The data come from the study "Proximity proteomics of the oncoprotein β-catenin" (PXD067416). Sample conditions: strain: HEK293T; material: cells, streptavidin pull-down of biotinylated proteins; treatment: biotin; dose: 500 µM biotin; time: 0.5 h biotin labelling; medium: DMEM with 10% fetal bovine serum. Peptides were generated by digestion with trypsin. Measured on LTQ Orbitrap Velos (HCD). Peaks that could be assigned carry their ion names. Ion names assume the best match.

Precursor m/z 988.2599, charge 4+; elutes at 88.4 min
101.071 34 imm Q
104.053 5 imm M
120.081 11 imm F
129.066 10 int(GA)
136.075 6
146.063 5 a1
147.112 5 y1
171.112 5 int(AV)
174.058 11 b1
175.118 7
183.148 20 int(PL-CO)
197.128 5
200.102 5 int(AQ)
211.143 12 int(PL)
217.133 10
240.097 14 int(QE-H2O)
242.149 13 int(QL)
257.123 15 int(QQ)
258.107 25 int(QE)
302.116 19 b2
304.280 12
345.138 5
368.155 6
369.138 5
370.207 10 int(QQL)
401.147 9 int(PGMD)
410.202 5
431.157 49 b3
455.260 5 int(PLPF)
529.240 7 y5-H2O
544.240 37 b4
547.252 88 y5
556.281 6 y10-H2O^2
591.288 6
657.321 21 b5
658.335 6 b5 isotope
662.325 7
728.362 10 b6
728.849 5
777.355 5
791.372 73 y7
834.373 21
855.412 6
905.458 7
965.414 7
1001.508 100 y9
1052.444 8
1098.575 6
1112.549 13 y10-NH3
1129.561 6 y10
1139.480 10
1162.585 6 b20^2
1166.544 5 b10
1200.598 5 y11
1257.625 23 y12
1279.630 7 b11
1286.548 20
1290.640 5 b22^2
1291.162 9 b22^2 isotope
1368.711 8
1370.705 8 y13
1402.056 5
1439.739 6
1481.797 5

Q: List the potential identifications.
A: [Acetyl]-MQEIIASVDHIKFDLEIAVEQQLGAQPLPFPGMDK (99%)

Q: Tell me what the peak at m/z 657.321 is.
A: For m/z 657.321, the assignment is b5: the first 5 residues (MQEII), charge 1+.

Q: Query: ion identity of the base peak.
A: The peak at m/z 1001.508 belongs to y9, i.e. the last 9 residues (PLPFPGMDK), charge 1+.

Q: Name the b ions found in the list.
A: b1, b2, b3, b4, b5, b6, b10, b11, b20 and b22.

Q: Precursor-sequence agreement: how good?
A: The theoretical value, m/z 988.2574, yields a relative error of +2.5 ppm.